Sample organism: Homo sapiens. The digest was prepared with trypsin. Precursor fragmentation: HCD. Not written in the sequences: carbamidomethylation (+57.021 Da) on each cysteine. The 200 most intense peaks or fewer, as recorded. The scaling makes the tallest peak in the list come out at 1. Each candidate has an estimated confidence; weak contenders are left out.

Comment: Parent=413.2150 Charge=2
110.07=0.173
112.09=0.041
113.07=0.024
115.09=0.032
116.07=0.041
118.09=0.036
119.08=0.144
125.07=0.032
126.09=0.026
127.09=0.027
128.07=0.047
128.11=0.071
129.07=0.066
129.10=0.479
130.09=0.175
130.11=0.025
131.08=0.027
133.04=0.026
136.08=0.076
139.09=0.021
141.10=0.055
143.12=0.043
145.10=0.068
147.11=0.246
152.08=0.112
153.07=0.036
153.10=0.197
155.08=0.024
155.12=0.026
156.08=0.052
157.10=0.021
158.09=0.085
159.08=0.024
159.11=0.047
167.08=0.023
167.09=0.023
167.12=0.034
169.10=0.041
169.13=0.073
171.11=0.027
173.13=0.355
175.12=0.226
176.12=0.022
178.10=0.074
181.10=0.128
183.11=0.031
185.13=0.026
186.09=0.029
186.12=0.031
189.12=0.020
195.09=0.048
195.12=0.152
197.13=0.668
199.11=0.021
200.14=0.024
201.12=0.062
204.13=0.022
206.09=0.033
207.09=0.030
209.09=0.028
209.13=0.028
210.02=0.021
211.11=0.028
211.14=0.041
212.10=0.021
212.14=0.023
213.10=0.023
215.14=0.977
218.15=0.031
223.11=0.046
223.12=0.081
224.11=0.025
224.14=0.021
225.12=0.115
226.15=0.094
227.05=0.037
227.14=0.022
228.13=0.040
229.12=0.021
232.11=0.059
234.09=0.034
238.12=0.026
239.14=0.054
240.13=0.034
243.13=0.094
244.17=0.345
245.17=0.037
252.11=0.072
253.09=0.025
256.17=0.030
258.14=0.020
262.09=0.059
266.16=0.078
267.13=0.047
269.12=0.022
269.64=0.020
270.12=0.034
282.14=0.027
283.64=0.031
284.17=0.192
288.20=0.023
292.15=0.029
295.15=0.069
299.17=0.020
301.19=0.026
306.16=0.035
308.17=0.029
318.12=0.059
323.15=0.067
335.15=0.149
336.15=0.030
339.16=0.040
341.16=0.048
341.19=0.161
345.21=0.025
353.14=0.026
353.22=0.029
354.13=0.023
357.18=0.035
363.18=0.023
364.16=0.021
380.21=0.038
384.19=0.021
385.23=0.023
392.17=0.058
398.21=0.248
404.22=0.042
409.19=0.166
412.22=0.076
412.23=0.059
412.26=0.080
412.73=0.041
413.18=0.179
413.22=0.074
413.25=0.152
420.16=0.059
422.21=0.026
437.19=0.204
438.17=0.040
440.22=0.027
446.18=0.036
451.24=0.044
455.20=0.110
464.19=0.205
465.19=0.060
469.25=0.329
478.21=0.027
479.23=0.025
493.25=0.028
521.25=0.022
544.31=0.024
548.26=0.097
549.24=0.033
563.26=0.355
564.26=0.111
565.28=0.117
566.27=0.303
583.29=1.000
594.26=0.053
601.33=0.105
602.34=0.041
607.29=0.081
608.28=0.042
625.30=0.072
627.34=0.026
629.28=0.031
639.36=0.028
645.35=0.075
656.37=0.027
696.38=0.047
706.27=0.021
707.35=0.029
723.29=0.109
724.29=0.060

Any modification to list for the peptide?
Yes - acetylation on the N-terminus.

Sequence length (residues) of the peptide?
Number of residues: 8.

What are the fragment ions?
y6	583.29
a2	215.14
y1-H2O	129.10
y5	469.25
y6-NH3	566.27
y4	398.21
y1	147.11
y2	284.17
y1-NH3	130.09
imm(H)	110.07
y3	341.19
b2-H2O	225.12
b2	243.13
y2-H2O	266.16
parent++	413.22
int GGH	252.11
int AGGH	323.15
y7	696.38
b3-H2O	339.16
y4-H2O	380.21
b3	357.18
y6-NH3++	283.64
y6++	292.15
int AGG	186.09
y1-H2O 13C	130.11
int INA	299.17

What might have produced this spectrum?
1. [+42.0106]-SINAGGHK: high